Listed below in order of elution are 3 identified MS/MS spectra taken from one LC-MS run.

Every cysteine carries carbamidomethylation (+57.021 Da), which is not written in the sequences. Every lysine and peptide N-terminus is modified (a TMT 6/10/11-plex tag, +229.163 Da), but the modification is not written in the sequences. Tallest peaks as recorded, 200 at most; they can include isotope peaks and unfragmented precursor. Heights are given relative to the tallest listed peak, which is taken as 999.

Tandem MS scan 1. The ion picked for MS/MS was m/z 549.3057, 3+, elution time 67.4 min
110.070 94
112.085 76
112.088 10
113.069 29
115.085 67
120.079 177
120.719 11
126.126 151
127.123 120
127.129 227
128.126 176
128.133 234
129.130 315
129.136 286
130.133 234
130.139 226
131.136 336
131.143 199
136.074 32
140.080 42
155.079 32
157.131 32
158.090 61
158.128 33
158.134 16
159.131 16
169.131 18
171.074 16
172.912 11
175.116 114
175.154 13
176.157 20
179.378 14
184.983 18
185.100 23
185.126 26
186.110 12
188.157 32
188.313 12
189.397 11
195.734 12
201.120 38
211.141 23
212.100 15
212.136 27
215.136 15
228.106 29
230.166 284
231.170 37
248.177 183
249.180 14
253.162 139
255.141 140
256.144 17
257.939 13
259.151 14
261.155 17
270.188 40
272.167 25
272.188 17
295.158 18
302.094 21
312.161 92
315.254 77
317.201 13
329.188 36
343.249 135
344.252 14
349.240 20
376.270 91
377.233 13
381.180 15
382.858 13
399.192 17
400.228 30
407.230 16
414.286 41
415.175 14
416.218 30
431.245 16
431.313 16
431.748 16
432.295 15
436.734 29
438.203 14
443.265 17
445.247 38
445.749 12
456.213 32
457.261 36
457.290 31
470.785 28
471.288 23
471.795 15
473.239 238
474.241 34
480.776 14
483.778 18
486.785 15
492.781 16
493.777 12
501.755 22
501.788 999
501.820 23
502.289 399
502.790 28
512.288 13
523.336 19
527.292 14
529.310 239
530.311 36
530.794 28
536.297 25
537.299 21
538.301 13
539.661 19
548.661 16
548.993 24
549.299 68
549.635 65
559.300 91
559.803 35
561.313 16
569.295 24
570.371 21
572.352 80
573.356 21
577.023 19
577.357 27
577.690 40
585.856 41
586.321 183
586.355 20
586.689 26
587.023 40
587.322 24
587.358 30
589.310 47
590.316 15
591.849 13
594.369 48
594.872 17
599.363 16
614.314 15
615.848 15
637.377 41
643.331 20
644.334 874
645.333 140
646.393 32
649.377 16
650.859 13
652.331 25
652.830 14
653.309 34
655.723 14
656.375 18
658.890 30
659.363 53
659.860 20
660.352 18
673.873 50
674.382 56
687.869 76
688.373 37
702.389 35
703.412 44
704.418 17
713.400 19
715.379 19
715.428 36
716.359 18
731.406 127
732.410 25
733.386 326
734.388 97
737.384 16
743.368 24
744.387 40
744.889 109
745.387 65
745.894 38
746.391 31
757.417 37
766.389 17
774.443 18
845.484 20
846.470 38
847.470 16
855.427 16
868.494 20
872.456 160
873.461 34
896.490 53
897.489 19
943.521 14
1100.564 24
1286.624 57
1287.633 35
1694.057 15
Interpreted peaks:
y1 +R 175.12
y2 +P 272.17
y3 +G 329.19
y4 +S 416.22
y5 +G 473.24
y6 +L 586.32
y7 +F 733.39
y8++ +R 445.25
y9++ +I 501.79
y10++ +D 559.30
y12++ +AN[+0.9840] 652.33
b1 +I 343.25
b2 +A 414.29
b3 +N[+0.9840] 529.31
b4 +D 644.33
b5 +I 757.42
b6++ +R 457.26
b7++ +F 530.79
b9++ +LG 615.85
b10++ +S 659.36
b11++ +G 687.87
y1-NH3 158.09
y2-NH3 255.14
y3-NH3 312.16
y4-NH3 399.19
y5-NH3 456.21
y6-NH3 569.30
y7-H2O 715.38
y7-NH3 716.36
y8-NH3 872.46
y8-NH3++ 436.73
y9-H2O++ 492.78
y10-NH3 1100.56
y12-NH3 1286.62
y12-H2O++ 643.33
b3-NH3 512.29
b6-NH3 896.49
a1 315.25
GP internal 155.08
FL internal 261.16
IR internal 270.19
AN[+0.9840]D internal 302.09
AN[+0.9840]DI internal 415.18
immonium R-NH3 112.09
immonium F 120.08
intact tag 230.17
tag reporter 126.13
tag reporter 127.12
tag reporter 127.13
tag reporter 128.13
tag reporter 128.13
tag reporter 129.13
tag reporter 129.14
tag reporter 130.13
tag reporter 130.14
tag reporter 131.14
tag reporter 131.14
intact tag isotope 231.17
y2-NH3 isotope 256.14
b1 isotope 344.25
y8++ isotope 445.75
y5 isotope 474.24
y9++ isotope 502.29
y9++ 2nd isotope 502.79
b3 isotope 530.31
y10++ isotope 559.80
b4 isotope 645.33
y12++ isotope 652.83
b10++ isotope 659.86
b11++ isotope 688.37
y7 isotope 734.39
y8-NH3 isotope 873.46
b6-NH3 isotope 897.49
y12-NH3 isotope 1287.63
Best candidate: IAN[+0.9840]DIRFLGSGPR
Match confidence: confident, 99%
Calculated mass: 1644.9150 Da | Error: -12.0 ppm | Share of listed intensity explained: 70% | Source protein: Fumarate hydratase, mitochondrial (Fh, P97807)

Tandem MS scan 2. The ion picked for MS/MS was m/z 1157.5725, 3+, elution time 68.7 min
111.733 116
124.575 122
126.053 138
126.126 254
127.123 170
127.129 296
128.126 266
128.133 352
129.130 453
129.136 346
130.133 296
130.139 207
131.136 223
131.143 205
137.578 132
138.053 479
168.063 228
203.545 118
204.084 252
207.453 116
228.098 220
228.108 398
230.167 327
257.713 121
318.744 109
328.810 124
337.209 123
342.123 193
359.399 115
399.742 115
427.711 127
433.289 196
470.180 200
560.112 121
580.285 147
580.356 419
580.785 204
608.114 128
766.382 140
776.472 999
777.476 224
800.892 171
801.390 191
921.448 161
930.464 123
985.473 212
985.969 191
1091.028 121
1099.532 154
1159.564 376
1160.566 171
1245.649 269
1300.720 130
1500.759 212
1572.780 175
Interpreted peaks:
y2 +GK 433.29
y3 +F 580.36
y5 +PV 776.47
y9 1245.65
y12 +PGT 1500.76
b8 1159.56
b8++ 580.29
b13++ 800.89
b16++ +PGS 921.45
b17++ +Q 985.47
PDE internal 342.12
PDEQ internal 470.18
intact tag 230.17
tag reporter 126.13
tag reporter 127.12
tag reporter 127.13
tag reporter 128.13
tag reporter 128.13
tag reporter 129.13
tag reporter 129.14
tag reporter 130.13
tag reporter 130.14
tag reporter 131.14
tag reporter 131.14
b8++ isotope 580.79
y5 isotope 777.48
b13++ isotope 801.39
b17++ isotope 985.97
b8 isotope 1160.57
Best candidate: EESLAREDSPLGSPGSQPGTPDEQPVFGK picked at isotope +1
Match confidence: probable, 90%
Calculated mass: 3468.7415 Da | Share of listed intensity explained: 65% | Source protein: Ermin (Ermn, Q5EBJ4)

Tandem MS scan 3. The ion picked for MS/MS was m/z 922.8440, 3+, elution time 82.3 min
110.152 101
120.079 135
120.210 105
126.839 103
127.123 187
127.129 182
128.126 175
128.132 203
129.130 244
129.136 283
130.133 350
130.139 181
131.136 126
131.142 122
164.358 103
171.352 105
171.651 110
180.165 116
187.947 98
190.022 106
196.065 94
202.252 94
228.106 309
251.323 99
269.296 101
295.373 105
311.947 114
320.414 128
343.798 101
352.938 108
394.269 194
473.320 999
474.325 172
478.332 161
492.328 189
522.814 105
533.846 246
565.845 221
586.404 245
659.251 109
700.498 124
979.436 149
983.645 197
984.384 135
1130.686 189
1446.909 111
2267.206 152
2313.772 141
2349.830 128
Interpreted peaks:
y2 +PK 473.32
y3 +L 586.40
b2 +KL 700.50
b3++ +S 394.27
b5 +PV 983.65
b5++ 492.33
b6 +M[+15.9949] 1130.69
b6++ 565.85
immonium F 120.08
tag reporter 127.12
tag reporter 127.13
tag reporter 128.13
tag reporter 128.13
tag reporter 129.13
tag reporter 129.14
tag reporter 130.13
tag reporter 130.14
tag reporter 131.14
tag reporter 131.14
y2 isotope 474.33
Best candidate: KLSPVM[+15.9949]PSPGSSFDQFLPK picked at isotope +1
Match confidence: probable, 90%
Calculated mass: 2764.5442 Da | Share of listed intensity explained: 56% | Source protein: LIM domain only 7 (Lmo7, A0AAQ4VMW3)

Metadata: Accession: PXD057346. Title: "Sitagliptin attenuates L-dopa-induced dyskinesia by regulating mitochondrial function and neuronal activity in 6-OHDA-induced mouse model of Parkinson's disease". The sample was obtained from Mus musculus. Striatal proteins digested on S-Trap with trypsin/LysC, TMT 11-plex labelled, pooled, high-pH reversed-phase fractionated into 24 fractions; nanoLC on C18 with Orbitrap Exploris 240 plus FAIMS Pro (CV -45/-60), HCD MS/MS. Sample details: run type: fraction series; material: striatum; mixed conditions: vehicle + L-dopa and sitagliptin + L-dopa; fraction: fraction 05. The sample was digested using trypsin. Peptides were fragmented with HCD and the spectra were recorded on Orbitrap Exploris 240.